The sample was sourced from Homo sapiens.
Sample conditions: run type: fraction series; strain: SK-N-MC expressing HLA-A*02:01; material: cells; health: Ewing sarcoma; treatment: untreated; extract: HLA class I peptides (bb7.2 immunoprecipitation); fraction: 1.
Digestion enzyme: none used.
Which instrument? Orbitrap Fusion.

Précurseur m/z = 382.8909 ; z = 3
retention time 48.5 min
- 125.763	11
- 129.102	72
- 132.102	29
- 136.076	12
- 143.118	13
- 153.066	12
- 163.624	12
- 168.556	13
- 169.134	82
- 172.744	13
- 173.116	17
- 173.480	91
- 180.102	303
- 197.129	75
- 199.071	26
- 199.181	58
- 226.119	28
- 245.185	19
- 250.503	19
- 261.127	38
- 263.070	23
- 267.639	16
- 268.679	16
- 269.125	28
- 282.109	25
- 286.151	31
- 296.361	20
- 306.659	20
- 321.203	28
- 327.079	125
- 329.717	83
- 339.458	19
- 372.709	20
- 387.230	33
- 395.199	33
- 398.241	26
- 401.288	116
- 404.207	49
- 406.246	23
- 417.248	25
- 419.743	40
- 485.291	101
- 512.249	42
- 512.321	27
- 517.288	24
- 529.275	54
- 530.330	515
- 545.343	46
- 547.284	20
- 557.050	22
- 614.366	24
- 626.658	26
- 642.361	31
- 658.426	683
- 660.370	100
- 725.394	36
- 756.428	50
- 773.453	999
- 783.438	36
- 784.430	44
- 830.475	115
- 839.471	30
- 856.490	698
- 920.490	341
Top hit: ILM(+15.99)DKERLL - near certain, 99%
Modifications: oxidation on M3
Elemental formula: C50H91N13O15S
Calculated mass: 1145.6478 Da
Mass error: +2.6 ppm
Explained intensity: 68%
Bonds covered: 8 of 8
From protein: Protein AATF (AATF, Q9NY61)
Position in protein: 399-407
Organism: Homo sapiens
Order taken from the database: none
Fragment assignments:
- 125.763	11 [?]
- 129.102	72 [?]
- 132.102	29 [y1]
- 136.076	12 [?]
- 143.118	13 [?]
- 153.066	12 [?]
- 163.624	12 [?]
- 168.556	13 [?]
- 169.134	82 [?]
- 172.744	13 [?]
- 173.116	17 [?]
- 173.480	91 [?]
- 180.102	303 [?]
- 197.129	75 [?]
- 199.071	26 [?]
- 199.181	58 [a2]
- 226.119	28 [?]
- 245.185	19 [y2]
- 250.503	19 [?]
- 261.127	38 [int LM(+15.99)]
- 263.070	23 [int M(+15.99)D]
- 267.639	16 [?]
- 268.679	16 [?]
- 269.125	28 [?]
- 282.109	25 [?]
- 286.151	31 [int ER]
- 296.361	20 [?]
- 306.659	20 [?]
- 321.203	28 [y5-NH3++]
- 327.079	125 [?]
- 329.717	83 [y5++]
- 339.458	19 [?]
- 372.709	20 [?]
- 387.230	33 [y6++]
- 395.199	33 [?]
- 398.241	26 [?]
- 401.288	116 [y3]
- 404.207	49 [?]
- 406.246	23 [?]
- 417.248	25 [?]
- 419.743	40 [?]
- 485.291	101 [y8-CH4SO++]
- 512.249	42 [?]
- 512.321	27 [y4-H2O]
- 517.288	24 [y8++]
- 529.275	54 [int DKER]
- 530.330	515 [y4]
- 545.343	46 [?]
- 547.284	20 [?]
- 557.050	22 [?]
- 614.366	24 [?]
- 626.658	26 [?]
- 642.361	31 [?]
- 658.426	683 [y5]
- 660.370	100 [?]
- 725.394	36 [?]
- 756.428	50 [y6-NH3]
- 773.453	999 [y6]
- 783.438	36 [?]
- 784.430	44 [?]
- 830.475	115 [?]
- 839.471	30 [?]
- 856.490	698 [y7-CH4SO]
- 920.490	341 [y7]